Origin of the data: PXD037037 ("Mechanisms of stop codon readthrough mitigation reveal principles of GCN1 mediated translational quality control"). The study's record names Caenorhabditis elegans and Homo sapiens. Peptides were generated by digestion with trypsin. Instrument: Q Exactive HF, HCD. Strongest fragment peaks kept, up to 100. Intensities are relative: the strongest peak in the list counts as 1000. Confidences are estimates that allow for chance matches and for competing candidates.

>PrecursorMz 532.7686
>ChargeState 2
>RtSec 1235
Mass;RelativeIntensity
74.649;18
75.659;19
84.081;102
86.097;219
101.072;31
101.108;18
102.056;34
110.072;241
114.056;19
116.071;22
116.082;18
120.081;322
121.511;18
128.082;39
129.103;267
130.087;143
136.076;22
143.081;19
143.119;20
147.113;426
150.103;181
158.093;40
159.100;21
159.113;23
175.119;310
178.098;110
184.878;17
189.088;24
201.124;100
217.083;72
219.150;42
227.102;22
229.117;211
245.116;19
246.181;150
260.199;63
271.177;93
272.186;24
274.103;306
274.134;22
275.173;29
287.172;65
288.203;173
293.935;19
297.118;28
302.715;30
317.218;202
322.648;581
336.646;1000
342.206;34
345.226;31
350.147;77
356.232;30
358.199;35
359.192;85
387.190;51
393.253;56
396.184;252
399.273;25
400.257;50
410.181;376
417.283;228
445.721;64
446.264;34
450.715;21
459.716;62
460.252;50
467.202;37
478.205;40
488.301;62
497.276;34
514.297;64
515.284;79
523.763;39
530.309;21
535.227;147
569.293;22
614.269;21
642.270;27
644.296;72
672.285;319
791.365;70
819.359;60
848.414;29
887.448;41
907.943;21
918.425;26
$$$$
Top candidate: LSC[Carbamidomethyl]SSHFVK [45%] or none of these [55%]
Precursor neutral mass: 1063.523 Da
Fragment ions: 147.11 = y1, 246.18 = y2, 393.25 = y3, 530.31 = y4, 201.12 = b2, 535.23 = b5, 672.29 = b6, 336.65 = b6 2+, 819.36 = b7, 410.18 = b7 2+, 918.43 = b8, 459.72 = b8 2+, 129.10 = y1-H2O, 130.09 = y1-NH3, 450.72 = b8-H2O 2+, 791.37 = a7, 523.76 = parent-H2O 2+, 84.08 = imm K-NH3, 86.10 = imm L/I, 101.11 = imm K, 110.07 = imm H, 120.08 = imm F